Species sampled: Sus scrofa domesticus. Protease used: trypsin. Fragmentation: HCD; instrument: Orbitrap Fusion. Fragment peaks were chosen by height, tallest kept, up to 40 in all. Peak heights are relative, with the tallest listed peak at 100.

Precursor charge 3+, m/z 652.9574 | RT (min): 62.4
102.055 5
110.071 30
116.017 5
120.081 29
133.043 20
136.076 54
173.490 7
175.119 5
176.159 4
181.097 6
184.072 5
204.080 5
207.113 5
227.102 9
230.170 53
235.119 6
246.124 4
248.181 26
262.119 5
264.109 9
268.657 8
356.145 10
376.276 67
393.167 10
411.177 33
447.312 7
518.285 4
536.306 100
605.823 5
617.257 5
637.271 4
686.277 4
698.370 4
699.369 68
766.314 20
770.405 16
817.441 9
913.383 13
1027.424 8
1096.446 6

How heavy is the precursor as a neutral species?
1955.850 Da, from (m/z − 1.00728) × 3.

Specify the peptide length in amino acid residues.
The peptide has 13 residues.

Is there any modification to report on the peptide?
Yes, it carries carbamidomethylation on C9, carbamidomethylation on C12 and a TMT 6/10/11-plex tag on K13.

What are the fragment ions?
536.31 y2 | 699.37 y3 | 376.28 y1 | 136.08 Y immonium | 230.17 tag ion | 411.18 b3 | 110.07 H immonium | 120.08 F immonium | 133.04 C(cam) immonium | 766.31 b6 | 770.41 y4 | 913.38 b7 | 356.15 int PEE | 393.17 b3-H2O | 227.10 int PE | 1027.42 b8 | 268.66 y2++ | 235.12 int HP | 102.06 E immonium | 617.26 int PEEFN | 262.12 int FN | 637.27 b5 | 246.12 a2

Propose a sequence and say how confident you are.
SWHPEEFNC[Carbamidomethyl]AYC[Carbamidomethyl]K[TMT6plex]
ID confidence: 0.99

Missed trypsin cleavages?
Zero.